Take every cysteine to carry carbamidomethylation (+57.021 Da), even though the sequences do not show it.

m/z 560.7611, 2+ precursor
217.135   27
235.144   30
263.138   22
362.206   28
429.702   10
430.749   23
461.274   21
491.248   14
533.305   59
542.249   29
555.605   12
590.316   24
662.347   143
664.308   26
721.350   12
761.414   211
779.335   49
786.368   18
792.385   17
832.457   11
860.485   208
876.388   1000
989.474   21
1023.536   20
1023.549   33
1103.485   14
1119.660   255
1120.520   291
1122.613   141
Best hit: MLPDK[+86.0368]DCR [90%]
PTMs: hydroxyisobutyrylation on K5; Elemental formula: C45H77N13O16S2; Calculated mass: 1119.5053 Da; From protein: Cofilin-1 (Cfl1, P18760); Protein positions: 74-81; Organism: Mus musculus; Observed mass: 1119.508 Da
Assignments: 664.308 -> y4, 779.335 -> y5, 876.388 -> y6, 989.474 -> y7, 786.368 -> b6, 217.135 -> a2, 1120.520 -> precursor, 542.249 -> PDK[+86.0368]D internal

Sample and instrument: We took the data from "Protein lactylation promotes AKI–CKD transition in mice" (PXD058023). The sample under study is from Mus musculus. Sample details: material: kidney. Peptides were generated by digestion with trypsin. MS instrument: timsTOF Pro. Fragment m/z values are singly charged equivalents where a charge could be assigned, and as recorded otherwise.